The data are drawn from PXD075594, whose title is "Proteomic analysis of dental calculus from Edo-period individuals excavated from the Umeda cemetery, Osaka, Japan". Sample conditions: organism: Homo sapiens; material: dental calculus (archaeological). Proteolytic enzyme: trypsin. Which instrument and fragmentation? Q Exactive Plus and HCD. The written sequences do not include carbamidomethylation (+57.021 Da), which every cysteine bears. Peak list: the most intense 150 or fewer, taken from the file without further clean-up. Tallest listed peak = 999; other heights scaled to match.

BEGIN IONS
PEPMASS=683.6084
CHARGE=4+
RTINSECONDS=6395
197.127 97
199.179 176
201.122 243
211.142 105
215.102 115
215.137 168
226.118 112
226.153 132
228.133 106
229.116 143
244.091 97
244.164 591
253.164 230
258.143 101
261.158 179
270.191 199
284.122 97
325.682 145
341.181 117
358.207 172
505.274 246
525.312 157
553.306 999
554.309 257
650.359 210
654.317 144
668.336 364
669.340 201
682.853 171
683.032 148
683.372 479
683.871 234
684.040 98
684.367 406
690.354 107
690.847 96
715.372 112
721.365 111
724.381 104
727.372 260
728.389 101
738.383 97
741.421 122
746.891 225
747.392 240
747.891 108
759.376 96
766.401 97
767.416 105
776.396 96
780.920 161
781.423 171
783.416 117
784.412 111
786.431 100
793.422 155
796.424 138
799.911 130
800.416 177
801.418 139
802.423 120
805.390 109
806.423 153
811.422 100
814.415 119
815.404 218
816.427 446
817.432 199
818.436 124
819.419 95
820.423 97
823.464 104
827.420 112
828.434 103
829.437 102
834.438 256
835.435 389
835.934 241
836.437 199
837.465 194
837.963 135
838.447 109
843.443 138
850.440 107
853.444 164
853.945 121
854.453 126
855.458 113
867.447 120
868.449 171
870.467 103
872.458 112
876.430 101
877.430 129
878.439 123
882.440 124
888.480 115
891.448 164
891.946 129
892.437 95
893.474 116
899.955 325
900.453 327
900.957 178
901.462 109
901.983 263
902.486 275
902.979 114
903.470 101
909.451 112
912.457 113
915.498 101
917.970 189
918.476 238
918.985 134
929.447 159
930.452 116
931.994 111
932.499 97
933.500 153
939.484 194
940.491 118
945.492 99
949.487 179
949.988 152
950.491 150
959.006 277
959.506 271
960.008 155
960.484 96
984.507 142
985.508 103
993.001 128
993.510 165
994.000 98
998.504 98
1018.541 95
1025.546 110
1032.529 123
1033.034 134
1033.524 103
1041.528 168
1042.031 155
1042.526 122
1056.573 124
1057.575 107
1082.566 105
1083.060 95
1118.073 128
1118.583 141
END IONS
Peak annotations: y2 at 244.164, y3 at 358.207, y4 at 505.274, y5 at 668.336, y6 at 815.404, y7 at 929.447, y13^2+ at 799.911, y14^2+ at 835.435, y15^2+ at 899.955, y16^2+ at 949.487, y17^2+ at 993.001, y18^2+ at 1041.528, b2 at 270.191, b5 at 553.306, b6 at 650.359, b6^2+ at 325.682, b8 at 834.438, b9 at 933.500, b14^2+ at 724.381, b15^2+ at 780.920, b16^2+ at 837.465, b17^2+ at 901.983, b18^2+ at 959.006, b19^2+ at 1032.529, y2-H2O at 226.153, y3-NH3 at 341.181, y15-NH3^2+ at 891.448, b2-NH3 at 253.164, b8-H2O at 816.427, b9-H2O at 915.498, b14-H2O^2+ at 715.372, b17-NH3^2+ at 893.474, a5 at 525.312, int TL-H2O at 197.127, int VE-CO at 201.122, int TL at 215.137, int VE at 229.116, int EN at 244.091, int PGE at 284.122, b5 M+1 at 554.309, y5 M+1 at 669.340, b15^2+ M+1 at 781.423, y13^2+ M+1 at 800.416, b8-H2O M+1 at 817.432, b8-H2O M+2 at 818.436, y14^2+ M+1 at 835.934, y14^2+ M+2 at 836.437, b16^2+ M+1 at 837.963, y15-NH3^2+ M+1 at 891.946, y15^2+ M+1 at 900.453, y15^2+ M+2 at 900.957, y15^2+ M+3 at 901.462, b17^2+ M+1 at 902.486, y7 M+1 at 930.452, y16^2+ M+1 at 949.988, y16^2+ M+2 at 950.491, b18^2+ M+1 at 959.506, b18^2+ M+2 at 960.008, y17^2+ M+1 at 993.510, b19^2+ M+1 at 1033.034, y18^2+ M+1 at 1042.031, y18^2+ M+2 at 1042.526
Best match: IRPGEPPSVEAGRTLLENFYFNPK 99%
PTMs: none; Chemical formula: C125H191N33O36; Theoretical neutral mass: 2730.4129 Da; Bond coverage: 17 of 23; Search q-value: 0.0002; Precursor neutral mass: 2730.404 Da